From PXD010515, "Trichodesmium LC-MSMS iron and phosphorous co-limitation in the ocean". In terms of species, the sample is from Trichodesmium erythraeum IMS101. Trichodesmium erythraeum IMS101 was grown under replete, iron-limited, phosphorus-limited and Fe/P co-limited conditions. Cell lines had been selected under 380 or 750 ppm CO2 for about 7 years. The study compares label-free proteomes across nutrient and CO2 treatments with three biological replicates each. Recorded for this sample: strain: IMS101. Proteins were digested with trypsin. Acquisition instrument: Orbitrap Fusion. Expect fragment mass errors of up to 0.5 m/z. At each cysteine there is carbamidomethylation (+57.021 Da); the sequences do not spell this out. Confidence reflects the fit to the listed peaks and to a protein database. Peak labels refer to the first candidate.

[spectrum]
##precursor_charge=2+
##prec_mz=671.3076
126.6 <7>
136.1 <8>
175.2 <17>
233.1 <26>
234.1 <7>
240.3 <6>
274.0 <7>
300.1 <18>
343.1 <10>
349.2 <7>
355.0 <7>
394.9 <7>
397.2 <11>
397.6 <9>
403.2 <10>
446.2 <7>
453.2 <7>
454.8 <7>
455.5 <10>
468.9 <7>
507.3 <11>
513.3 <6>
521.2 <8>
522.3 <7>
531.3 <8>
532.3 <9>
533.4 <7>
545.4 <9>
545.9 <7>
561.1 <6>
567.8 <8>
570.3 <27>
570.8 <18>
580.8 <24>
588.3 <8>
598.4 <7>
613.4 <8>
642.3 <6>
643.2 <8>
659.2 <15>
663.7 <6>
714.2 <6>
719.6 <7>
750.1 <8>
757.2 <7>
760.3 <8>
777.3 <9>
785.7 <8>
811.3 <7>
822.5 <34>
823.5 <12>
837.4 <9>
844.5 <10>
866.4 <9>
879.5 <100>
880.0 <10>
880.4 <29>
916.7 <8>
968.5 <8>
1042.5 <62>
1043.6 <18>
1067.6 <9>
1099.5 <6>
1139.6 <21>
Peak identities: 175.2 (y1 +R); 403.2 (y3 +EV); 531.3 (y4 +Q); 659.2 (y5 +Q); 822.5 (y6 +Y); 879.5 (y7 +G); 1042.5 (y8 +Y); 1139.6 (y9 +P); 570.3 (y9++); 300.1 (b3 +SDP); 811.3 (b7); 513.3 (y4-H2O); 642.3 (y5-NH3); 446.2 (b4-NH3); 136.1 (imm Y); 823.5 (y6 isotope); 1043.6 (y8 isotope)
Putative IDs:
#1 SDPYGYQQEVR [confident]
Modified residues: none | Molecular formula: C58H84N16O21 | Error: +0.7 ppm | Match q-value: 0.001 | Organism: Trichodesmium erythraeum | Residues the ladder does not order: S1-D2, E9-V10